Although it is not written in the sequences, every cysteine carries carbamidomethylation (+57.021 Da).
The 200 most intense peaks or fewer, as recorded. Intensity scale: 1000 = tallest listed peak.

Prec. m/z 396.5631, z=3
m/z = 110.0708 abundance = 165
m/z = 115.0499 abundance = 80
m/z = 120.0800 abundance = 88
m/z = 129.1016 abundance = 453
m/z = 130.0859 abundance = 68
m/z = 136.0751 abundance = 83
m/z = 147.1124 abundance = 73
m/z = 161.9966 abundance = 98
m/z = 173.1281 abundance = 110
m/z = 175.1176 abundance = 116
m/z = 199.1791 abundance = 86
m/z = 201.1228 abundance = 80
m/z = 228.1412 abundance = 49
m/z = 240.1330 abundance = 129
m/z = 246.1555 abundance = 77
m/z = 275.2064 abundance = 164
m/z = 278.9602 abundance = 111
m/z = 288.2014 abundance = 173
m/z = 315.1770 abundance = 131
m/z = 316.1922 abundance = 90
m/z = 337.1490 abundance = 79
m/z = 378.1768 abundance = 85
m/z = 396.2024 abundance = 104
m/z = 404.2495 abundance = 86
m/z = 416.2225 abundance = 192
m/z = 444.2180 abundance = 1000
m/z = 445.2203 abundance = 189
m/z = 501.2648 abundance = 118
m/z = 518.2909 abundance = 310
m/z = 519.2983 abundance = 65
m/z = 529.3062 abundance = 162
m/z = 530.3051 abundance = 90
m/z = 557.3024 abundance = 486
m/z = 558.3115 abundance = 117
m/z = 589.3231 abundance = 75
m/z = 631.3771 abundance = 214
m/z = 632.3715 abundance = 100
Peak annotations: 147.1124 y1 +K; 275.2064 y2 +K; 404.2495 y3 +E; 518.2909 y4 +N; 631.3771 y5 +L; 316.1922 y5^2; 228.1412 b2 +RA; 315.1770 b3 +S; 444.2180 b4 +E; 557.3024 b5 +I; 129.1016 y1-H2O; 130.0859 y1-NH3; 501.2648 y4-NH3; 416.2225 a4; 529.3062 a5; 445.2203 b4 13C; 519.2983 y4 13C; 530.3051 a5 13C
Peptide call: RASEILNEKK
Match confidence: 0.99
Alternative assignments: n/a
Backbone bonds with an ion: 8 of 9

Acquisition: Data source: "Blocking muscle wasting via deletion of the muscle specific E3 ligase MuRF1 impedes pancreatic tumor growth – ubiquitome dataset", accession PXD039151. The sample was taken from Mus musculus. Recorded for this sample: material: tibialis anterior muscle (pooled); extract: diGly (K-ε-GG) ubiquitin remnant peptide enrichment. Digestion enzyme: trypsin. Fragment spectra were generated by HCD and measured on Orbitrap Fusion Lumos.